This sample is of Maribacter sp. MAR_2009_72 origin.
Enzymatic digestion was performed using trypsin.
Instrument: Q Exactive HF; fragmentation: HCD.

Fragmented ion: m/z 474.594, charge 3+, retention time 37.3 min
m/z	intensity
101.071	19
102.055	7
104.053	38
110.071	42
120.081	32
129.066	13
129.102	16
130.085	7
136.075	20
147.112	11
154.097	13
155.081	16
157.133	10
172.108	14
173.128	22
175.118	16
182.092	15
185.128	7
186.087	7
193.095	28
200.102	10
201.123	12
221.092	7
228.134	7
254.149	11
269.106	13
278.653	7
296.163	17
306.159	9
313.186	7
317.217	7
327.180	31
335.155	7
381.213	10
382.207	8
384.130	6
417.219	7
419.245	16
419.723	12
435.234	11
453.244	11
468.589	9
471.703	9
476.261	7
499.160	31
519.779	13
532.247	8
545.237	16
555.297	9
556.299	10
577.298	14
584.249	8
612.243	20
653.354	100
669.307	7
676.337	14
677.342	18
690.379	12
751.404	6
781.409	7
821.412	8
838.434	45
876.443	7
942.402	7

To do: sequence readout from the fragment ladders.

The 3+ precursor ion, m/z 474.594, has neutral mass 1420.760 Da.

From a start of water plus a proton (19.018), the y ions read from the C-terminal end:
y1 175.118: +156.100 = R
y2 306.159: +131.041 = M
y3 419.245: +113.086 = L/I
y4 556.299: +137.054 = H
y5 653.354: +97.055 = P
y6 781.409: +128.055 = Q
y7 838.434: +57.025 = G
Subtracting the last y ion from MH+: 583.33 = residues not identified by this step

b-ion ladder, read starting at the N-terminus, from a single proton (1.007):
b2 200.102: +199.095 = possibly A + Q (order not shown)
b3 313.186: +113.084 = L/I

Across the two ladders, b 313.186 to the complement of y 838.434: 271.15 = residues not identified by this step

Result: (199.095 Da)L(271.15 Da)GQPHLMR, incomplete where a mass is shown. Any L could be I.

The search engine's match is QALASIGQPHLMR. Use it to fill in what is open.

The gap of 199.095 is QA, calculated 199.096.
The gap of 271.15 is ASI, calculated 271.153.
Whole peptide: calculated 1420.761 Da, measured 1420.760.

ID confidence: 0.99
What each peak is:
ion	m/z
y1+	175.118
y2+	306.159
y3+	419.245
y4+	556.299
y4++	278.653
y5+	653.354
y5++	327.180
y6+	781.409
y7+	838.434
y7++	419.723
y8++	476.261
y9++	519.779
y10++	555.297
b2+	200.102
b3+	313.186
y7-NH3+	821.412
b2-H2O+	182.092
b3-NH3+	296.163
b5-H2O+	453.244
b8-H2O+	751.404
a1+	101.071
a2+	172.108
prec-H2O+++	468.589
internal AL-CO	157.133
internal SI-CO	173.128
internal AL	185.128
internal GQ	186.087
internal SI	201.123
imm M	104.053
imm H	110.071
Likely co-fragmented peptide: HMDDIMTGHFSK [z=3] - y1+ 147.112, b2+ 269.106, y3+ 381.213, b3+ 384.130, b4+ 499.160, b5+ 612.243, y6+ 676.337